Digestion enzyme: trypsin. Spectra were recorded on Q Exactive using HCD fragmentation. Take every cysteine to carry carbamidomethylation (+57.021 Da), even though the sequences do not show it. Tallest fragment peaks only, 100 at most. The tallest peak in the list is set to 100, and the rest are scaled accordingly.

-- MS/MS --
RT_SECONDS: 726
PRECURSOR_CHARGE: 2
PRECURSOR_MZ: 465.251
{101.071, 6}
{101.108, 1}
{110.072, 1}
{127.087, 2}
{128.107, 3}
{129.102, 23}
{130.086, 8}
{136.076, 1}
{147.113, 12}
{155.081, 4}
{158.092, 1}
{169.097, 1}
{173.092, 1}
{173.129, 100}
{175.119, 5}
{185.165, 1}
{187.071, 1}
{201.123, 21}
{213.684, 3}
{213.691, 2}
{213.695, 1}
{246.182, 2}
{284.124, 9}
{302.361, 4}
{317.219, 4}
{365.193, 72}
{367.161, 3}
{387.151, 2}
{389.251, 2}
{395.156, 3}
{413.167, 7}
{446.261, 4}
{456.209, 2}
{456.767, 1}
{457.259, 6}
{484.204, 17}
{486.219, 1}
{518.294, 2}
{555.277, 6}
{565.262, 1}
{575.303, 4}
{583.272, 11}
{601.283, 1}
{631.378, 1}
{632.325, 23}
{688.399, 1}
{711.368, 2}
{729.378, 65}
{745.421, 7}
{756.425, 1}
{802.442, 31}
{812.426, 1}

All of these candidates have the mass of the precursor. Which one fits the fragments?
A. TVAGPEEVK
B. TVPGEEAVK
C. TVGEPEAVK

Option B: TVPGEEAVK. b and y ions that find a matching peak: 6 for A, 9 for B and 7 for C.

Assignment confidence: secure
Fragment assignments:
mz,ion
101.108,imm(K)
127.087,int PG-CO
129.102,y1-H2O
130.086,y1-NH3
147.113,y1
155.081,int PG
173.129,a2
187.071,int GE
201.123,b2
246.182,y2
284.124,int PGE
317.219,y3
365.193,y7 2+
387.151,int GEEA
413.167,int PGEE
446.261,y4
484.204,int PGEEA
575.303,y5
583.272,int PGEEAV
632.325,y6
711.368,y7-H2O
729.378,y7